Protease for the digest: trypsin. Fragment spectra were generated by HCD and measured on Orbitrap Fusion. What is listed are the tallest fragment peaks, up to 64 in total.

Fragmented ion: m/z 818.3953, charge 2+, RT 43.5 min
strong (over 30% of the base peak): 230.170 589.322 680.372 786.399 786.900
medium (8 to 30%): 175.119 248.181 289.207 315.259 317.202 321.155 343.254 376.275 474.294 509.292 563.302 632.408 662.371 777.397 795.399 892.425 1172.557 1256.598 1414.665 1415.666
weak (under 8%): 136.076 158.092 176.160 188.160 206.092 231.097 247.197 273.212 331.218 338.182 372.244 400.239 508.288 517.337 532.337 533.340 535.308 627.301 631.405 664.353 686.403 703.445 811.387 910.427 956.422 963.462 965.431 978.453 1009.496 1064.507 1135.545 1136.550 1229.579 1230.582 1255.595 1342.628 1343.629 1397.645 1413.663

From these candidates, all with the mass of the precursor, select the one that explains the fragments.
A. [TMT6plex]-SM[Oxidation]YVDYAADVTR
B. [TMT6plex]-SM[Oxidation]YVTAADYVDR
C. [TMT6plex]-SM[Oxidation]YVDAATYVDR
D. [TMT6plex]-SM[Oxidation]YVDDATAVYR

D, sequence [TMT6plex]-SM[Oxidation]YVDDATAVYR.

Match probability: 0.99
Ions assigned:
136.076	immonium Y
158.092	y1-NH3
175.119	y1
230.170	tag ion
289.207	a1
317.202	b1
321.155	y2-NH3
338.182	y2
400.239	b2-CH4SO
508.288	y4
563.302	b3-CH4SO
627.301	b3
662.371	b4-CH4SO
680.372	y6
777.397	b5-CH4SO
786.399	precursor-CH4SO^2+
786.900	precursor-CH4SO^2+ isotope
795.399	y7
892.425	b6-CH4SO
910.427	y8
956.422	b6
963.462	b7-CH4SO
1009.496	y9
1064.507	b8-CH4SO
1135.545	b9-CH4SO
1136.550	b9-CH4SO isotope
1172.557	y10
1255.595	y11-CH4SO
1256.598	y11-CH4SO isotope